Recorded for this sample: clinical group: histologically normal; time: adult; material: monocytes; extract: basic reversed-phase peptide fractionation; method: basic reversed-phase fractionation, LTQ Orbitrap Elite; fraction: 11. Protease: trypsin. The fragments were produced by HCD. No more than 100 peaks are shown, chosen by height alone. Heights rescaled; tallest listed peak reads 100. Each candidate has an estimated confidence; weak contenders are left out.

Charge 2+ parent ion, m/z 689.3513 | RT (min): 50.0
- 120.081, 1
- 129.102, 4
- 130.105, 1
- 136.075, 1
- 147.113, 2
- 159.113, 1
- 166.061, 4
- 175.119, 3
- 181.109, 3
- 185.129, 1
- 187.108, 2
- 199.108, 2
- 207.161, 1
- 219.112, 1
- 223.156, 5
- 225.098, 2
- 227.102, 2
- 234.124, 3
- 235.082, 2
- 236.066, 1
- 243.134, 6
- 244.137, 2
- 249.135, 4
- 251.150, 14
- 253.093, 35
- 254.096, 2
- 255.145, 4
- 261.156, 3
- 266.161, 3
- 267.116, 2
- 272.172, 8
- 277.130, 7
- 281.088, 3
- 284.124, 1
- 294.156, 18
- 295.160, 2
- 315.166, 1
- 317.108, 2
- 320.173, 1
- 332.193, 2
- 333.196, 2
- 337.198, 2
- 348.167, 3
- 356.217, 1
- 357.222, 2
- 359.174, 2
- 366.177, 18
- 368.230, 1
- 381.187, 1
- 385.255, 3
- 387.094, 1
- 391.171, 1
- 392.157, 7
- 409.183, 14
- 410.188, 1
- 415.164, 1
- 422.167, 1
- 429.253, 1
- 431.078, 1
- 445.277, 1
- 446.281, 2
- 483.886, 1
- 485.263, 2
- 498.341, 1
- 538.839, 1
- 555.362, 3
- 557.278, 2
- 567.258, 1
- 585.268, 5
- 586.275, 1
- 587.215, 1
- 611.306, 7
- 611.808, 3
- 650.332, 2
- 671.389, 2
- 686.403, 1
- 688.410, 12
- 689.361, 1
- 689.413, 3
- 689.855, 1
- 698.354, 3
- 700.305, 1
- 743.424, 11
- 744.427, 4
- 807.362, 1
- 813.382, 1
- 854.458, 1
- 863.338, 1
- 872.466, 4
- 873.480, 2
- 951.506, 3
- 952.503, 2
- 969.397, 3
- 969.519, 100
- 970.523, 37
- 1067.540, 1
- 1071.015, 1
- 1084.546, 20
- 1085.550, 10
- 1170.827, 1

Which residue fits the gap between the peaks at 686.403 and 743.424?
Gap 57.021: glycine (G), residue mass 57.021.

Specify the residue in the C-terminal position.
Arginine, R.

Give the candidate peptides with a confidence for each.
[Carbamyl]-LHDPEGMGIIPR
Estimated probability: 0.99

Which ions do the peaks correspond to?
129.102 -> a1; 175.119 -> y1; 199.108 -> int. PE-CO; 225.098 -> int. HD-CO; 227.102 -> int. PE; 253.093 -> int. HD; 254.096 -> int. HD 13C; 255.145 -> y2-NH3; 266.161 -> a2; 272.172 -> y2; 284.124 -> int. PEG; 294.156 -> b2; 295.160 -> b2 13C; 359.174 -> int. GMGI; 368.230 -> y3-NH3; 381.187 -> a3; 385.255 -> y3; 391.171 -> b3-H2O; 409.183 -> b3; 410.188 -> b3 13C; 415.164 -> int. PEGM; 485.263 -> y9^2; 498.341 -> y4; 555.362 -> y5; 585.268 -> int. PEGMGI; 586.275 -> int. PEGMGI 13C; 611.306 -> y11^2; 611.808 -> y11^2 13C; 686.403 -> y6; 743.424 -> y7; 744.427 -> y7 13C; 854.458 -> y8-H2O; 872.466 -> y8; 951.506 -> y9-H2O; 952.503 -> y9-H2O 13C; 969.519 -> y9; 970.523 -> y9 13C; 1084.546 -> y10; 1085.550 -> y10 13C

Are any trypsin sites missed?
The peptide contains none.

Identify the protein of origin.
Kinesin-1 heavy chain (KIF5B, P33176), residues 99 to 110.

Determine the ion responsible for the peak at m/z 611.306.
The identity of the m/z 611.306 peak is y11^2: the last 11 residues (HDPEGMGIIPR), charge 2+.